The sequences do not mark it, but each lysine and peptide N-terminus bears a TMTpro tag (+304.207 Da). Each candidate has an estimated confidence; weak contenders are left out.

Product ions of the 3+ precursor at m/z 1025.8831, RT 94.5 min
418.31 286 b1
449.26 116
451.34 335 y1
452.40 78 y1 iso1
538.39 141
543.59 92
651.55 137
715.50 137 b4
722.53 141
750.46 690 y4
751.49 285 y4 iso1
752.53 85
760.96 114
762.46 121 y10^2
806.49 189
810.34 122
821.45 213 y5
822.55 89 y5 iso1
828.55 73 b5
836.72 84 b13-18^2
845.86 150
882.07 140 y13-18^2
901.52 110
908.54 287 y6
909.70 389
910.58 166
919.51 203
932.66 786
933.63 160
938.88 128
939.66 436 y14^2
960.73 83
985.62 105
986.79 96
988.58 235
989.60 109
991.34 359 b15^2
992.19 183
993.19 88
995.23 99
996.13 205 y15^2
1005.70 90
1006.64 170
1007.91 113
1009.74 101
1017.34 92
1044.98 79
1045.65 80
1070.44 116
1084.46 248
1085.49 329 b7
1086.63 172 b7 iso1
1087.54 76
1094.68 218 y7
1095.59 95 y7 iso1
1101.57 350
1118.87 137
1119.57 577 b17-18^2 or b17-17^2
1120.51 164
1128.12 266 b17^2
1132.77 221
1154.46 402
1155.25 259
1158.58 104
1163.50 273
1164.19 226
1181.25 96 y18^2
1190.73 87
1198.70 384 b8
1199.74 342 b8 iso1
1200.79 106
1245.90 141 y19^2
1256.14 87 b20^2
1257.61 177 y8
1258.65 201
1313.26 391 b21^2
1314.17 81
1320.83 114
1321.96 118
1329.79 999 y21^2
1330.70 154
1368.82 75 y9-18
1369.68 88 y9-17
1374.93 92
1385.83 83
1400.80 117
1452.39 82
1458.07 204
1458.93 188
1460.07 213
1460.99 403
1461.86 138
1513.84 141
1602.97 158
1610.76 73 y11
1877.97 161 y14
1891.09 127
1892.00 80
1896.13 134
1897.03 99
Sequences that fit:
  LPAELQELPGLSHQ(+0.98)YWSAPSDK (85%)
Modified residues: deamidation on Q14
Monoisotopic mass: 3074.6210 Da
Mass error: +2.1 ppm
Explained intensity: 44%
Bond coverage: 15 of 21
Taxon: Homo sapiens
Precursor neutral mass: 3074.627 Da
Order taken from the database: P2-A3, Q6-E7, P9-L11, H13-Q14, P19-S20

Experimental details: The sample comes from Homo sapiens. Conditions of this sample: strain: HEK293T; material: cultured cells; extract: AHA-labelled newly synthesized proteins, streptavidin enrichment. The proteins had been digested by trypsin. Fragment spectra were generated by CID and measured on Orbitrap Fusion Lumos. Low-resolution MS/MS; allow 0.5 m/z on fragment masses.